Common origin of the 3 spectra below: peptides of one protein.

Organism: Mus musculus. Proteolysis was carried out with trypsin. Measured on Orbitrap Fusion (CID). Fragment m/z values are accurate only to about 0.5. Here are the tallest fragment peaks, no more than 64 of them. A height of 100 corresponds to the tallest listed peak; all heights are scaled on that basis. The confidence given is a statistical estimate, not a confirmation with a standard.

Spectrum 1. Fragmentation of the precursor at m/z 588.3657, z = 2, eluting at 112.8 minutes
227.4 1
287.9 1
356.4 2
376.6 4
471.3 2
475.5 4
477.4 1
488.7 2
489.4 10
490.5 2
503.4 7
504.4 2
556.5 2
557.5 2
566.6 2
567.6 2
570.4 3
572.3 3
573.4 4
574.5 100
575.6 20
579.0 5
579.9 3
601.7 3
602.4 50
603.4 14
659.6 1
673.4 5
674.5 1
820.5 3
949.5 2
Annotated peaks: {"y1 +K[TMT6plex]": 376.6, "y2 +T": 477.4, "y3 +P": 574.5, "y4 +V": 673.4, "y5 +F": 820.5, "b3 +IIE": 356.4, "b4 +F": 503.4, "b5 +V": 602.4, "y3-H2O": 556.5, "b4 13C": 504.4, "y3 13C": 575.6, "b5 13C": 603.4, "y4 13C": 674.5}
Likeliest peptide: IIEFVPTK[TMT6plex]
Confidence: near certain, 99%

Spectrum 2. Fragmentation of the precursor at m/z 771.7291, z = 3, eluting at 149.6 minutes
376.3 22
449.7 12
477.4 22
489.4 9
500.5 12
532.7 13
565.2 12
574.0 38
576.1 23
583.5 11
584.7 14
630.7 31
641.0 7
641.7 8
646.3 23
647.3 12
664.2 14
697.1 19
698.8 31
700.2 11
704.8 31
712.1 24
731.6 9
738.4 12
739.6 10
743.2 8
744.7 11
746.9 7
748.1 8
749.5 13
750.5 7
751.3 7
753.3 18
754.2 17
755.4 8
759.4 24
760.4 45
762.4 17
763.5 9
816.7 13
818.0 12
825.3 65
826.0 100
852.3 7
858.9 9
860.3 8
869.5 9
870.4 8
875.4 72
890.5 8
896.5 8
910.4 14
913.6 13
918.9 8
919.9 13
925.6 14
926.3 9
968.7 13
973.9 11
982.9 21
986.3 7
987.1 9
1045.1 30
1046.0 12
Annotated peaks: {"y1 +K[TMT6plex]": 376.3, "y2 +T": 477.4, "y7++": 500.5, "y8++ +F": 574.0, "y9++ +I": 630.7, "y10++ +Y": 712.1, "y12++ +LN": 825.3, "y13++ +V": 875.4, "y14++ +T": 925.6, "y15++ +N": 982.9, "b5": 565.2, "b6 +V": 664.2, "b15++": 869.5, "b16++ +V": 918.9, "b6-H2O": 646.3, "b7-H2O": 759.4, "y4 or y16+++": 704.8, "b6-H2O 13C": 647.3}
Likeliest peptide: SDM[Oxidation]NTVLNYIFSHAQVTK[TMT6plex]
Confidence: near certain, 99%

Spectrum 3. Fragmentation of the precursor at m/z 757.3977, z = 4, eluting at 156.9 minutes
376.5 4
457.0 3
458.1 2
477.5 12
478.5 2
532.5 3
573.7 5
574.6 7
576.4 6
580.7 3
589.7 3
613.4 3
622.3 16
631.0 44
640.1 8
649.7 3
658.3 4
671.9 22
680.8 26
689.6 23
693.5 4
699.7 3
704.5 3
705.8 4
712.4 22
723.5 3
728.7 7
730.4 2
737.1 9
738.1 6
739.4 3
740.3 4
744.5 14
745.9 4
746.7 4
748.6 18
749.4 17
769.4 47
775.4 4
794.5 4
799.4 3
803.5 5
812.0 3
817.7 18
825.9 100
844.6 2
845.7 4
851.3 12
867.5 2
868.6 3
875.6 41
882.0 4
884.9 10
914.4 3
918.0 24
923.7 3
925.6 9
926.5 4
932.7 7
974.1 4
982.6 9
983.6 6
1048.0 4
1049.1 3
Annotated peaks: {"y1 +K[TMT6plex]": 376.5, "y2 +T": 477.5, "y3 +V": 576.4, "y4 +Q": 704.5, "y11++": 769.4, "y12++ +L": 825.9, "y14++ +TV": 925.6, "b5": 817.7, "b6 +D": 932.7, "b9++ +MNT": 640.1, "b10++ +V": 689.6, "b11-H2O++": 737.1, "b13++ or b21+++": 884.9, "y15++ or y7-NH3": 982.6, "y2 13C": 478.5}
Likeliest peptide: EENK[TMT6plex]SDMNTVLNYIFSHAQVTK[TMT6plex]
Confidence: near certain, 99%

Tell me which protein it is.
Acetyl-CoA carboxylase 1 (Acaca, Q5SWU9).